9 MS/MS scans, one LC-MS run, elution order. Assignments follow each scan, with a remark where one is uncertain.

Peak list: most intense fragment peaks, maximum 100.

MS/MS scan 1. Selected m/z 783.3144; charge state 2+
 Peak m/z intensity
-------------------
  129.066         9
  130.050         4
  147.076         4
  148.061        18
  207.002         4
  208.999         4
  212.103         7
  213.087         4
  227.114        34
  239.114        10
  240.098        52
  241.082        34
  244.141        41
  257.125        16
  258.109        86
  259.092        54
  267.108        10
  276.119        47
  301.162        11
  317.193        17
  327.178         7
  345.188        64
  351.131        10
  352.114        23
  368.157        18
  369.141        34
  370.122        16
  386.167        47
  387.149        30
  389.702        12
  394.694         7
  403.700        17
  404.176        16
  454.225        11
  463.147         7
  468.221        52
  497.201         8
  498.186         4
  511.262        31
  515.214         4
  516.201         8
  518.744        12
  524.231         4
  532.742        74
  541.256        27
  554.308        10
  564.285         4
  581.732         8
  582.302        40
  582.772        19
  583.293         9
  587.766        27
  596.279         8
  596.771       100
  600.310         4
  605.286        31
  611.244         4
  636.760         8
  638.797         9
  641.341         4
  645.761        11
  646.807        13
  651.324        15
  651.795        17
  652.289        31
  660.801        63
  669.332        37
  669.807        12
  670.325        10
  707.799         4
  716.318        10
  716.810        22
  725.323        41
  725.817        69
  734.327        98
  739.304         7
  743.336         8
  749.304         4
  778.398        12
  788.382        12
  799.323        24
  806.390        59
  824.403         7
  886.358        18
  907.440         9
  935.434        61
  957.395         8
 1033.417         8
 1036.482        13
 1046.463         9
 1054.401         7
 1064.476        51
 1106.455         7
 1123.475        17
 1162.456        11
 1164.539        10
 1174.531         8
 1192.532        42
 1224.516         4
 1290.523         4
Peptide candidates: {"SRTPS(ph)ASHEEQQE": 0.95}
Monoisotopic mass: 1564.6155 Da
Precursor error: -0.8 ppm
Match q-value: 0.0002
Peak assignments: 596.771 b11-H3PO4^2+; 734.327 parent-H3PO4^2+; 258.109 y2-H2O; 532.742 b10-H3PO4^2+; 345.188 b3; 660.801 b12-H3PO4^2+; 935.434 b9-H3PO4; 806.390 b8-H3PO4; 259.092 y2-NH3; 468.221 b9-H3PO4^2+; 1064.476 b10-H3PO4; 386.167 y3-H2O; 276.119 y2; 1192.532 b11-H3PO4; 244.141 b2; 582.302 b6-H3PO4; 669.332 b7-H3PO4; 227.114 b2-NH3; 511.262 b5-H3PO4; 387.149 y3-NH3; 799.323 y6; 148.061 y1; 886.358 y7; 317.193 a3; 403.700 b8-H3PO4^2+; 1123.475 y10-H3PO4; 404.176 y3; 257.125 QQ internal; 1162.456 b10; 645.761 b11^2+; 267.108 HE internal; 239.114 HE-CO internal; 1033.417 b9; 516.201 y4-NH3; 581.732 b10^2+; 636.760 b11-H2O^2+; 957.395 y8; 327.178 b3-H2O; 515.214 y4-H2O; 1224.516 y11-H3PO4; 749.304 b7-H2O; 1290.523 b11; 130.050 y1-H2O

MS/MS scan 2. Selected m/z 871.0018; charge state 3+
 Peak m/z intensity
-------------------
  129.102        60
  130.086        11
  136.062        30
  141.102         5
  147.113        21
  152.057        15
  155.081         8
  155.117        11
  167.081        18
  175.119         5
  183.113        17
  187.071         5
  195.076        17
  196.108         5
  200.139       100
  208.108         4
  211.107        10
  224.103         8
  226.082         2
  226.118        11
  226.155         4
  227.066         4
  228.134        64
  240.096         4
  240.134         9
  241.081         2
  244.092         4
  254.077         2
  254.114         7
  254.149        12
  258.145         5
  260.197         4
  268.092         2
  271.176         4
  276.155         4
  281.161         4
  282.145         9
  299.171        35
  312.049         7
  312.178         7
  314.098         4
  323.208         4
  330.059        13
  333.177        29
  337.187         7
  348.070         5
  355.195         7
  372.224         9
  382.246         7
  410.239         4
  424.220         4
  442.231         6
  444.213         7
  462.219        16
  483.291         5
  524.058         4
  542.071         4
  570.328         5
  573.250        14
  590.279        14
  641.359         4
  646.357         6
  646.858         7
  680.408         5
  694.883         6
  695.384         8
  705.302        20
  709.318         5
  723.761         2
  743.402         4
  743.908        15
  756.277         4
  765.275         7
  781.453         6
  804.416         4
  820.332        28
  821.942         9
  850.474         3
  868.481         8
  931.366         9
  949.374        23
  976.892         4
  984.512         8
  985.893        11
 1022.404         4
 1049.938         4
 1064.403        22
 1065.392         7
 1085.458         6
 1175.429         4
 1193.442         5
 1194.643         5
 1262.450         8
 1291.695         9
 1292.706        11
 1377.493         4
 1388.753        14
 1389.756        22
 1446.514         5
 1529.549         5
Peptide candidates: {"NLAKPGVTSTS(ph)DS(ph)EDEDDQEGEK": 0.45, "NLAKPGVTST(ph)SDS(ph)EDEDDQEGEK": 0.25, "NLAKPGVTS(ph)TSDS(ph)EDEDDQEGEK": 0.10, "NLAKPGVTST(ph)S(ph)DSEDEDDQEGEK": 0.10}
Peak assignments (best match): 200.139 a2; 228.134 b2; 129.102 y1-H2O; 299.171 b3; 333.177 y3; 820.332 y7; 949.374 y8; 1064.403 y9; 147.113 y1; 705.302 y6; 462.219 y4; 590.279 y5; 573.250 y5-NH3; 254.149 b5-NH3^2+; 130.086 y1-NH3; 211.107 b2-NH3; 931.366 y8-H2O; 282.145 b3-NH3; 155.081 PG internal; 868.481 b9; 382.246 KPGV internal; 444.213 y4-H2O; 355.195 PGVT internal; 442.231 PGVTS internal; 781.453 b8; 680.408 b7; 1193.442 y10; 187.071 EG internal; 258.145 y2-H2O; 1175.429 y10-H2O; 410.239 b4-NH3; 281.161 b3-H2O; 226.155 KP internal; 276.155 y2; 1377.493 y12-H3PO4; 244.092 DQ internal; 271.176 a3; 850.474 b9-H2O

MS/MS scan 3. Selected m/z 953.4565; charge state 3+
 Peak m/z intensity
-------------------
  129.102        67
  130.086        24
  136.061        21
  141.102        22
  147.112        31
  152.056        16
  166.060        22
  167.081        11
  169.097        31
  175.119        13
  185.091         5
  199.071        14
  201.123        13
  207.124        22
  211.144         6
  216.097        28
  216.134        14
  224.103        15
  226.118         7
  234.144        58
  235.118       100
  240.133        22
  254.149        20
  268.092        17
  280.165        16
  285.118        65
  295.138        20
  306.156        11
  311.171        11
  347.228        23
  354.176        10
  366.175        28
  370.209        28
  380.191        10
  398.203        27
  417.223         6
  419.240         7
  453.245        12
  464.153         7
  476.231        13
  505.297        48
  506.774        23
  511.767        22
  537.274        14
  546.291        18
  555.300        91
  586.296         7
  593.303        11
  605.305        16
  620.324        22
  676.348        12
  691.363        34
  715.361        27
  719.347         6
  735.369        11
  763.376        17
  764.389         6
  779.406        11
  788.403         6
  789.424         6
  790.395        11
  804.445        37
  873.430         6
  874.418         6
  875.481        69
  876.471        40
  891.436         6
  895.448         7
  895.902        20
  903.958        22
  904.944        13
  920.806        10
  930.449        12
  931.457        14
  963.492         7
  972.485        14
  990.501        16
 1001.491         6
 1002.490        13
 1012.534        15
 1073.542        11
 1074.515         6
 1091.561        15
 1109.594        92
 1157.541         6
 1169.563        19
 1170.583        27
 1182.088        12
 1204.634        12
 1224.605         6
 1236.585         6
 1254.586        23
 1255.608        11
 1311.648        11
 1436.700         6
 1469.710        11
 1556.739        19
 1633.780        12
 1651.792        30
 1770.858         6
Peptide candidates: {"SQS(ph)LPHSATVTLSGTSDPHALADSALSK": 0.85, "SQSLPHS(ph)ATVTLSGTSDPHALADSALSK": 0.05}
Monoisotopic mass: 2857.3495 Da
Precursor error: -0.6 ppm
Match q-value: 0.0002
Peak assignments (best match): 235.118 PH internal; 1109.594 y11; 555.300 y11^2+; 875.481 y9; 129.102 y1-H2O; 285.118 b3-H3PO4; 234.144 y2; 505.297 y5; 804.445 y8; 691.363 y7; 147.112 y1; 1651.792 b17-H3PO4; 216.097 b2; 398.203 b4-H3PO4; 130.086 y1-NH3; 506.774 y10^2+; 347.228 y3; 620.324 y6; 207.124 PH-CO internal; 1556.739 y16; 546.291 y11-H2O^2+; 605.305 PHALAD internal; 990.501 b10-H3PO4; 1012.534 y10; 199.071 b2-NH3; 216.134 y2-H2O; 201.123 y4-NH3^2+; 1182.088 y24^2+; 1204.634 b12-H3PO4; 735.369 y15^2+; 306.156 PHA internal; 1469.710 y15; 593.303 PHSATV internal; 1311.648 y13; 920.806 parent-H3PO4^3+; 419.240 PHAL internal; 1224.605 y12; 891.436 b9-H3PO4; 211.144 LP internal; 719.347 b7-H3PO4

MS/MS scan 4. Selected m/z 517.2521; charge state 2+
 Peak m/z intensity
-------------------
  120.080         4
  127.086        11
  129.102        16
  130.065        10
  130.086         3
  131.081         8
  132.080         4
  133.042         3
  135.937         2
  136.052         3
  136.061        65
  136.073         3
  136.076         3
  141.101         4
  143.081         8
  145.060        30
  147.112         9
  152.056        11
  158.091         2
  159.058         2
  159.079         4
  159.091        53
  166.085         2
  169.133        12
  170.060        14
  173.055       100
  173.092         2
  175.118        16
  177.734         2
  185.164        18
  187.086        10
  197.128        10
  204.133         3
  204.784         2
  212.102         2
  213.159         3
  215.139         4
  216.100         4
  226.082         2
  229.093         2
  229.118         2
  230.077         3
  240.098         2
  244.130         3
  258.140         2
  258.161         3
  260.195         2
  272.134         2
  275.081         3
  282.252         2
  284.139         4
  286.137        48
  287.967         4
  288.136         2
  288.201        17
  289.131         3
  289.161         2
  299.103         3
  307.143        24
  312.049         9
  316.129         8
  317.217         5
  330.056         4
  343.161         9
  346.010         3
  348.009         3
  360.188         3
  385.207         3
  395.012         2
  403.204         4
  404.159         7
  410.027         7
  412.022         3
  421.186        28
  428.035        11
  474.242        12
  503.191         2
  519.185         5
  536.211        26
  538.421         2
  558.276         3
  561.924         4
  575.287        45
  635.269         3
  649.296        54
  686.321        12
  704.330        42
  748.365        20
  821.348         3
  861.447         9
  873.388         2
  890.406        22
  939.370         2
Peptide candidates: no reliable match

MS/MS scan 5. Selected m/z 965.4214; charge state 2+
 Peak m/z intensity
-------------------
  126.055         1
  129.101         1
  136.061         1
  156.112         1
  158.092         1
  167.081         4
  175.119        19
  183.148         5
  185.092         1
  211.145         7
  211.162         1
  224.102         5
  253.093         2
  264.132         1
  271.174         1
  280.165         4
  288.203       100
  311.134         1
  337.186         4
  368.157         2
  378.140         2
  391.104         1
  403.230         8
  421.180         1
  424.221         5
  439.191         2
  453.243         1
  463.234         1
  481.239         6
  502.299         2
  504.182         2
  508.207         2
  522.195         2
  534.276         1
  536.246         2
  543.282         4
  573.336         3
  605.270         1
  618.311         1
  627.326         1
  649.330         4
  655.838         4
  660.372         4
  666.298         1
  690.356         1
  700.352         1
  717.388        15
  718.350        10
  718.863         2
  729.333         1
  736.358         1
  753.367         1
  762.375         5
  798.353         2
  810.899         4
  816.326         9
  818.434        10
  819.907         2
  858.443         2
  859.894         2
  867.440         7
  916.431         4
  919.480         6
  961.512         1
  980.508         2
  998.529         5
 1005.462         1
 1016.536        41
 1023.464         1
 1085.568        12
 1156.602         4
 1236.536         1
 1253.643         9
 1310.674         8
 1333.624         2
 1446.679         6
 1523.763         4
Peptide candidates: {"LPS(ph)GSGPAS(ph)PTTGSAVDIR": 0.95}
Monoisotopic mass: 1928.8282 Da
Precursor error: +0.0 ppm
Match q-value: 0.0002
Peak assignments: 288.203 y2; 1016.536 y10; 175.119 y1; 717.388 y7; 1085.568 y11-H3PO4; 818.434 y8; 816.326 b9-H3PO4; 1253.643 y13-H3PO4; 403.230 y3; 1310.674 y14-H3PO4; 211.145 b2; 919.480 y9; 481.239 b6-H3PO4; 183.148 a2; 998.529 y10-H2O; 424.221 b5-H3PO4; 280.165 b3-H3PO4; 655.838 y14-H3PO4^2+; 1156.602 y12-H3PO4; 649.330 b8-H3PO4; 660.372 y6; 916.431 parent-H3PO4^2+; 543.282 y11-H3PO4^2+; 337.186 b4-H3PO4; 573.336 y5; 1333.624 y13-H2O; 859.894 y18-H3PO4^2+; 504.182 b5-H2O; 502.299 y4; 522.195 b5; 378.140 b3; 627.326 y13-H3PO4^2+; 158.092 y1-NH3; 271.174 y2-NH3; 700.352 y7-NH3

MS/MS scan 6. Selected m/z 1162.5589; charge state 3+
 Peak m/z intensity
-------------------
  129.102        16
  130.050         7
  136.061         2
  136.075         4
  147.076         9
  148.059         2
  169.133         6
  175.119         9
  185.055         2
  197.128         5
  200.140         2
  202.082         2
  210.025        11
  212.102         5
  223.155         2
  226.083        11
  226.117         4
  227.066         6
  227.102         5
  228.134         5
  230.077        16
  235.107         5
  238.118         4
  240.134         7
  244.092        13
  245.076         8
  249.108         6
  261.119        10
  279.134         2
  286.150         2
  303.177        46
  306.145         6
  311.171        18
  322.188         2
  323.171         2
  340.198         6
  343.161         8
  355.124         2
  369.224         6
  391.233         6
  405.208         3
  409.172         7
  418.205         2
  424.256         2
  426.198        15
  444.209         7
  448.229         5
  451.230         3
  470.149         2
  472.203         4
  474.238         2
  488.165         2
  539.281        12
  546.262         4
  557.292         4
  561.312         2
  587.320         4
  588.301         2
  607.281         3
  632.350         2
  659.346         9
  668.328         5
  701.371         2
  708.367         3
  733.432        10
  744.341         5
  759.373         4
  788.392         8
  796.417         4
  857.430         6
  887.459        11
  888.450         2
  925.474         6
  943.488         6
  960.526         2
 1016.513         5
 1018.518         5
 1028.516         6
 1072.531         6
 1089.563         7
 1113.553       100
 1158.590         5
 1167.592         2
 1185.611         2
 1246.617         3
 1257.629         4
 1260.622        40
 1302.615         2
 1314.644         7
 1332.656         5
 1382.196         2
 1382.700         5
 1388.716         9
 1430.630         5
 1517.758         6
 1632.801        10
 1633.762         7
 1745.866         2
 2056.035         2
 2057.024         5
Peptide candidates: {"S(ph)SSAPNVHINTIEPVNIDEKFPEVELQDQR": 0.55, "SSS(ph)APNVHINTIEPVNIDEKFPEVELQDQR": 0.25, "SS(ph)SAPNVHINTIEPVNIDEKFPEVELQDQR": 0.10, "SSSAPNVHINT(ph)IEPVNIDEKFPEVELQDQR": 0.05}
Peak assignments (best match): 1113.553 y9; 303.177 y2; 1260.622 y10; 311.171 PNV internal; 244.092 b3-H3PO4; 539.281 PVNID internal; 887.459 y7; 1632.801 y13; 659.346 y5; 175.119 y1; 1388.716 y11; 788.392 y6; 343.161 NID internal; 245.076 DE internal; 1517.758 y12; 1028.516 y17^2+; 169.133 PV-CO internal; 227.066 DE-H2O internal; 1382.700 y23^2+ isotope; 228.134 IN internal; 448.229 PNVH internal; 212.102 PN internal; 197.128 PV internal; 2057.024 y17 isotope; 1332.656 b13-H3PO4; 227.102 EP internal; 1430.630 b13; 668.328 PVNIDE internal; 472.203 NIDE internal; 546.262 y4; 286.150 y2-NH3; 561.312 PNVHI internal; 2056.035 y17; 200.140 IN-CO internal; 418.205 y3; 424.256 PVNI internal; 1382.196 y23^2+; 1745.866 y14

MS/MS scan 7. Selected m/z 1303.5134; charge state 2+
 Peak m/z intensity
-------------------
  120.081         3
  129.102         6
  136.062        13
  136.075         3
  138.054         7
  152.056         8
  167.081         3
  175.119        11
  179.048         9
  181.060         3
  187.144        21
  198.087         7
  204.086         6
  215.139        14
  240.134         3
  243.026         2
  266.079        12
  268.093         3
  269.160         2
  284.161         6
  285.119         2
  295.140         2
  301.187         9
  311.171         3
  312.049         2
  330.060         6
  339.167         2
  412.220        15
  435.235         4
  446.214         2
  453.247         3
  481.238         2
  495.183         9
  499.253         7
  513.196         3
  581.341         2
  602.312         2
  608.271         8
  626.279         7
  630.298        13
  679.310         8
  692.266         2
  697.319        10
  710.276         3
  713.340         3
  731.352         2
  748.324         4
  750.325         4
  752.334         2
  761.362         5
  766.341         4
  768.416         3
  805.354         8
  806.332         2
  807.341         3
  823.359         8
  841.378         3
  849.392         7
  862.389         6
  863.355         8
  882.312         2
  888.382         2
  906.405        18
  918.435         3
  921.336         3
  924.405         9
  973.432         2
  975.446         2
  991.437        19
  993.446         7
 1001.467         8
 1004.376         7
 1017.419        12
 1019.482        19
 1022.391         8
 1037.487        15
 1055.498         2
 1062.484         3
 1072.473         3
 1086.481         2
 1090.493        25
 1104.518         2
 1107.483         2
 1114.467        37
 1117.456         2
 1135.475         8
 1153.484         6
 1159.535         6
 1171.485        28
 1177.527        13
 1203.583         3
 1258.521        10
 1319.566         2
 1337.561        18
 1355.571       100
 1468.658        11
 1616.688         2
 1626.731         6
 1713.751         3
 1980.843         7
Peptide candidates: {"TLS(ph)QSS(ph)ESGTLPSGPPGHTMEVSC(cam)": 0.60, "TLS(ph)QSSES(ph)GTLPSGPPGHTMEVSC(cam)": 0.15, "TLSQS(ph)S(ph)ESGTLPSGPPGHTMEVSC(cam)": 0.10}
Peak assignments (best match): 1355.571 y13; 1114.467 y10; 1171.485 y11; 187.144 a2; 1337.561 b13-H3PO4; 412.220 b4-H3PO4; 215.139 b2; 266.079 y2; 1017.419 y9; 1468.658 y14; 1258.521 y12; 179.048 y1; 499.253 b5-H3PO4; 284.161 b3-H3PO4; 1626.731 y16; 1153.484 b11-H3PO4; 1713.751 y17; 339.167 PSGP internal; 882.312 b8-H3PO4

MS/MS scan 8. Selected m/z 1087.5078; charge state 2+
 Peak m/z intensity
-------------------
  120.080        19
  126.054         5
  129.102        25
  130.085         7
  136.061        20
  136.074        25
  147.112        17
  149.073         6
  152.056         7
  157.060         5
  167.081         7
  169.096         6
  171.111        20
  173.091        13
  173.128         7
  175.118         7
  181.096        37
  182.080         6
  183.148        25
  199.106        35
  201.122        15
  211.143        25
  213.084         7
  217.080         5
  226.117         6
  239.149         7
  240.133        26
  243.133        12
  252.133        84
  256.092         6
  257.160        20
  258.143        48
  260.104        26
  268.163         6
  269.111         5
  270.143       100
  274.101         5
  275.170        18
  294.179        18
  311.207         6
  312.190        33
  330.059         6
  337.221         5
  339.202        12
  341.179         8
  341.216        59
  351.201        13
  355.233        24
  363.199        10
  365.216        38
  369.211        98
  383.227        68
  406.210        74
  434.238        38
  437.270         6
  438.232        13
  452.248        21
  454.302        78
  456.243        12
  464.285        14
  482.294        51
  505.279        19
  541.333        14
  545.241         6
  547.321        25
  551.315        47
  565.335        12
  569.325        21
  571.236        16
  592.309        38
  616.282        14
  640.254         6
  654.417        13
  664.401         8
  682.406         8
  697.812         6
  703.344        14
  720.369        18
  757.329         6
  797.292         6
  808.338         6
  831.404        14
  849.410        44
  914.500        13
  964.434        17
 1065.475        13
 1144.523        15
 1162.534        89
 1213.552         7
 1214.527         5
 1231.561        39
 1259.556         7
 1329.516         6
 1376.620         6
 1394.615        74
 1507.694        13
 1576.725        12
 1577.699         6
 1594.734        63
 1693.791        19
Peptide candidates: {"LPTAVSLYS(ph)PTDEQSVMQK": 0.99}
Monoisotopic mass: 2173.0014 Da
Precursor error: -0.2 ppm
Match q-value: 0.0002
Peak assignments: 270.143 PTA internal; 369.211 PTAV internal; 1162.534 y10; 252.133 PTA-H2O internal; 454.302 a5; 1394.615 y12-H3PO4; 406.210 y3; 383.227 b4; 1594.734 y14-H3PO4; 482.294 b5; 258.143 y2-NH3; 551.315 b6-H2O; 849.410 y7; 1231.561 y11-H3PO4; 365.216 b4-H2O; 592.309 y5; 181.096 PT-H2O internal; 199.106 PT internal; 312.190 b3; 260.104 MQ internal; 211.143 b2; 129.102 y1-H2O; 183.148 a2; 136.074 Imm-Y; 355.233 a4; 569.325 b6; 171.111 AV internal; 257.160 y2-H2O; 1693.791 y15-H3PO4; 505.279 y4; 720.369 y6; 294.179 b3-H2O; 275.170 y2; 964.434 y8; 147.112 y1; 571.236 PTDEQ internal; 1144.523 y10-H2O; 201.122 SL internal; 616.282 y11-H3PO4^2+; 703.344 y6-NH3; 464.285 b5-H2O; 831.404 y7-H2O; 541.333 a6; 1507.694 y13-H3PO4; 654.417 a7; 173.091 TA internal; 1065.475 y9; 914.500 b9-H3PO4; 456.243 PTAVS internal; 664.401 b7-H2O; 682.406 b7; 130.085 y1-NH3; 173.128 SL-CO internal; 1329.516 y11; 697.812 y12-H3PO4^2+; 217.080 TD internal

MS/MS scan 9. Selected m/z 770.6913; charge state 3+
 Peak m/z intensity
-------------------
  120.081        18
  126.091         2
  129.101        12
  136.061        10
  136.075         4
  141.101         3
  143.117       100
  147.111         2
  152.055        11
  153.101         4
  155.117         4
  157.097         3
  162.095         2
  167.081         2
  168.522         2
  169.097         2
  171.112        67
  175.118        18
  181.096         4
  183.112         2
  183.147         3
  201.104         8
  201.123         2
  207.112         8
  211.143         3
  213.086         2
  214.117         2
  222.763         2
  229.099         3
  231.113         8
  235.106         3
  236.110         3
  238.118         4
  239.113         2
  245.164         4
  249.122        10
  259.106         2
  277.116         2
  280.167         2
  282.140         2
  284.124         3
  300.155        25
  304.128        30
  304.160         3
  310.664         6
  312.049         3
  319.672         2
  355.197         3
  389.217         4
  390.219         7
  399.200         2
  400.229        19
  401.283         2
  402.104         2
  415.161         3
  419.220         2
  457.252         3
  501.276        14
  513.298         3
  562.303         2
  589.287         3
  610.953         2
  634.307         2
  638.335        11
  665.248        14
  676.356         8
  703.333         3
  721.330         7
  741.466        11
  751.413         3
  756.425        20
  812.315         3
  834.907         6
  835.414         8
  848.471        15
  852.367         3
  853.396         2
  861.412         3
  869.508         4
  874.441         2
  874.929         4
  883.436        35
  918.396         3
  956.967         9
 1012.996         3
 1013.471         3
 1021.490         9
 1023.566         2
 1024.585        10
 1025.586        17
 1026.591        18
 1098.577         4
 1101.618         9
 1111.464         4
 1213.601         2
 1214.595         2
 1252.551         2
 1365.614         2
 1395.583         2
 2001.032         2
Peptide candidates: no peptide assigned

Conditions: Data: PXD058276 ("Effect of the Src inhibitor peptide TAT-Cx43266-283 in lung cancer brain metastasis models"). The sample was prepared from Mus musculus. The study tests whether the Src inhibitor peptide TAT-Cx43266-283 acts against lung cancer brain metastasis, using cancer stem cells from the murine LLC lung cancer line in vitro and as intracranial implants in immunocompetent mice. Phosphoproteomics of cells or brain tumour tissue was used to find signalling pathways changed by the peptide. Experimental condition: extract: phosphopeptides (titanium dioxide enrichment). The sample was digested using trypsin. The mass spectrometer was Q Exactive.